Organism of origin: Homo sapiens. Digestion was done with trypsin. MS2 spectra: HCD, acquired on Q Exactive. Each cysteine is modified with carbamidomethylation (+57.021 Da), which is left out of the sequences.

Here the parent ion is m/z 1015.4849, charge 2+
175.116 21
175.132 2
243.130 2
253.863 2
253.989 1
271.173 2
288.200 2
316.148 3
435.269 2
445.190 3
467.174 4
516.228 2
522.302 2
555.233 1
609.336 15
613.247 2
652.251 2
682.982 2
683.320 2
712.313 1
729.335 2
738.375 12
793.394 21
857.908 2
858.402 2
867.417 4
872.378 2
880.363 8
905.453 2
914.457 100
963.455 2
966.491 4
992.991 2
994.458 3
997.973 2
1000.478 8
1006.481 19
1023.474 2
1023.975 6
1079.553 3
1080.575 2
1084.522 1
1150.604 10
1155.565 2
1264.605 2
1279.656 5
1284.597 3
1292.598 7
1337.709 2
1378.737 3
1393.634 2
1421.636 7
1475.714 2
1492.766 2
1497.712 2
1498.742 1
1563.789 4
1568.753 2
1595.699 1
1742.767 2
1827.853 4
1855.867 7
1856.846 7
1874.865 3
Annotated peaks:
175.12 → y1 +R
288.20 → y2 +L
435.27 → y3 +F
522.30 → y4 +S
609.34 → y5 +S
738.38 → y6 +E
867.42 → y7 +E
966.49 → y8 +V
1079.55 → y9 +L
1150.60 → y10 +A
1279.66 → y11 +E
1378.74 → y12 +V
1492.77 → y13 +N
1563.79 → y14 +A
857.91 → y15²⁺ +E[+21.9819]
914.46 → y16²⁺ +L
316.15 → b3 +SDL
467.17 → b4 +E[+21.9819]
652.25 → b6 +AN
880.36 → b8 +VE
1292.60 → b12
1421.64 → b13 +E
1595.70 → b15 +SS
1742.77 → b16 +F
1855.87 → b17 +L
271.17 → y2-NH3
1475.71 → y13-NH3
905.45 → y16-H2O²⁺
963.46 → y17-NH3²⁺
1264.61 → a12
1393.63 → a13
1827.85 → a17
1006.48 → parent-H2O²⁺
445.19 → int(VEES)
Suggested sequence: SDLEANVEALVEESSFLR plus a sodium ion in place of a proton (+21.982 Da), site not determined
Conf.: 0.90
Protein match: Keratin, type II cuticular Hb5 (KRT85, P78386)
Observed mass: 2028.955 Da